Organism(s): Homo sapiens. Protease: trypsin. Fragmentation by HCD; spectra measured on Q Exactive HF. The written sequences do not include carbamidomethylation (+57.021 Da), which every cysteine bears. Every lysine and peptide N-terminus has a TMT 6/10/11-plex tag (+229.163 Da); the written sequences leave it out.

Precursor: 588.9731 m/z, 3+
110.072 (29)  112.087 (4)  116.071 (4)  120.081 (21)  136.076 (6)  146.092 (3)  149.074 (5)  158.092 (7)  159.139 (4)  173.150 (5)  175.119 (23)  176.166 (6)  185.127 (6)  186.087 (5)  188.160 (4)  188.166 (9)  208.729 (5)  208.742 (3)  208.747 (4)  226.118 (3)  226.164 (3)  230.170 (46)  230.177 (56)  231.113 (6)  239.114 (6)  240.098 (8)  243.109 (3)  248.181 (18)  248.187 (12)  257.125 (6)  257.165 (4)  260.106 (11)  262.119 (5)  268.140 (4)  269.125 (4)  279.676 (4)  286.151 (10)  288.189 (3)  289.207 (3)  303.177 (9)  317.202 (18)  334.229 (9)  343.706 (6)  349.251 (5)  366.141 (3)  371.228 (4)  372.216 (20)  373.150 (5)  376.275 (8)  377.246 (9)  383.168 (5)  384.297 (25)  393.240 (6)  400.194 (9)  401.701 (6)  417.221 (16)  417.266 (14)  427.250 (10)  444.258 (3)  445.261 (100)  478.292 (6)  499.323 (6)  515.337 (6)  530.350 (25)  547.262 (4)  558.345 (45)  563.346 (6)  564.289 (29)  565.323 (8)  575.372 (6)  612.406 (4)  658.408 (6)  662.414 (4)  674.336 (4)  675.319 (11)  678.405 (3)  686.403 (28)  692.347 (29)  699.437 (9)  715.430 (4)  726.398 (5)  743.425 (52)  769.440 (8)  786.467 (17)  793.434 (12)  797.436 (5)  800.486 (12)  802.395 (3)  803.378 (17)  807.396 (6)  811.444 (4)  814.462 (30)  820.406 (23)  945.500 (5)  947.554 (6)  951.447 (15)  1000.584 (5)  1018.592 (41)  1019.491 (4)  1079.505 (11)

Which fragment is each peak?
b(2) 445.261
b(5) 743.425
intact tag 230.170
b(3) 558.345
b(6) 814.462
y(5) 692.347
y(4) 564.289
b(4) 686.403
a(3) 530.350
y(6) 820.406
y(1) 175.119
imm F 120.081
b(1) 317.202
a(6) 786.467
y(6)-NH3 803.378
y(3) 417.221
y(7) 951.447
a(2) 417.266
y(9) 1079.505
y(5)-NH3 675.319
internal MQ 260.106
y(2)-NH3 286.151
b(2)-H2O 427.250
y(3)-NH3 400.194
y(2) 303.177
y(1)-NH3 158.092
internal QQ 257.125
a(4) 658.408
b(6)-NH3 797.436
internal FN 262.119
b(5)-NH3 726.398
b(7) 945.500
internal QG 186.087
y(4)-NH3 547.262
a(5) 715.430
imm R-NH3 112.087
a(1) 289.207
internal NQ 243.109

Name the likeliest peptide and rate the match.
SQLQGAMQQFNQR (secure)

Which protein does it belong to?
E3 ubiquitin-protein ligase Itchy homolog (ITCH, Q96J02), residues 405 to 417.

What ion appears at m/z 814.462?
You are looking at b(6) at m/z 814.462, which corresponds to the first 6 residues (SQLQGA), charge 1+.

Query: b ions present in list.
b1, b2, b3, b4, b5, b6 and b7.

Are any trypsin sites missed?
None.